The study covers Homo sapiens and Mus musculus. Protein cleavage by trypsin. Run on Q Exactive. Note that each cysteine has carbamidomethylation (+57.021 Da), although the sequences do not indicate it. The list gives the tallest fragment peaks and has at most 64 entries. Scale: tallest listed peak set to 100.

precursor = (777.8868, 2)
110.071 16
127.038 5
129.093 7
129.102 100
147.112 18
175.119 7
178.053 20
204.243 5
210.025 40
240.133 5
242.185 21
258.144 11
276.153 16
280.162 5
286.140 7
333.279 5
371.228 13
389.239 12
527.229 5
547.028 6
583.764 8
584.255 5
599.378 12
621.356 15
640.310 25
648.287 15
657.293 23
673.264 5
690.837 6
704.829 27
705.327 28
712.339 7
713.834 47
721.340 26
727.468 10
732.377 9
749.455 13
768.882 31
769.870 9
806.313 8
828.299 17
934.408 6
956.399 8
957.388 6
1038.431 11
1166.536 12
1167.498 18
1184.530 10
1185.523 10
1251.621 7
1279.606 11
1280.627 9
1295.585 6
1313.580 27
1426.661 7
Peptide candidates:
- KLYQMNDLCIEK (90%)
Precursor mass error: +0.6 ppm
Backbone bonds with an ion: 5 of 11
Protein: Cilia- and flagella-associated protein 44 (CFAP44, Q96MT7)
Organism: Homo sapiens
Precursor neutral mass: 1553.759 Da
Order taken from the database: Y3-C9
Ions assigned: y1-H2O at 129.102 | y1 at 147.112 | b2 at 242.185 | y2-H2O at 258.144 | y2 at 276.153 | y3-H2O at 371.228 | y3 at 389.239 | b9++ at 583.764 | b10++ at 640.310 | y10-H2O++ at 648.287 | y10++ at 657.293 | b11++ at 704.829 | y11-NH3++ at 705.327 | y11++ at 713.834 | parent-H2O++ at 768.882 | b9 at 1166.536 | a10 at 1251.621 | b10 at 1279.606 | y10 at 1313.580 | y11 at 1426.661